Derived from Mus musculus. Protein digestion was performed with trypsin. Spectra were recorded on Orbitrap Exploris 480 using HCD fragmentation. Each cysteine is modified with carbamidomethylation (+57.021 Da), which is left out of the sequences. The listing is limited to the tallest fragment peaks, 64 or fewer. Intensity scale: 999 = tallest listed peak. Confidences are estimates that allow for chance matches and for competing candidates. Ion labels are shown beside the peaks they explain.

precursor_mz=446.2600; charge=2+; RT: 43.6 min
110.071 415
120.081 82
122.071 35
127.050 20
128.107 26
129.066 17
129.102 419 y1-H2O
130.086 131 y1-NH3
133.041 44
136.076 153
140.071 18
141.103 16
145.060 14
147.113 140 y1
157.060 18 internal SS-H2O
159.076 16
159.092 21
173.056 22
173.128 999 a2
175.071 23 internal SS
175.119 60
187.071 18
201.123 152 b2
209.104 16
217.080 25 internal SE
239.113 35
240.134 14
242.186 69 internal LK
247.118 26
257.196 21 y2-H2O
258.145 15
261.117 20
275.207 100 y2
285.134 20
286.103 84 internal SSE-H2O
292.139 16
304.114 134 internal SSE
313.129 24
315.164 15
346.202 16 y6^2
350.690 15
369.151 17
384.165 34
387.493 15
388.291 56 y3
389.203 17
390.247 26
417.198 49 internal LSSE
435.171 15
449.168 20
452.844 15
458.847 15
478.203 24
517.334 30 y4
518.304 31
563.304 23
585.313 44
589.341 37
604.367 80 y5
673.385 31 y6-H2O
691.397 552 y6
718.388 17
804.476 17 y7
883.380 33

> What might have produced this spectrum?
#1 SLSSELKK (very high)

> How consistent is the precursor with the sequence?
-2.1 ppm, based on a calculated m/z of 446.2609.

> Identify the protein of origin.
Trafficking protein particle complex 8 (Trappc8, A0A286YCX6), residues 1202 to 1209.

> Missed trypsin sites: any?
Missed sites: 1, after K7.

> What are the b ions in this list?
b2.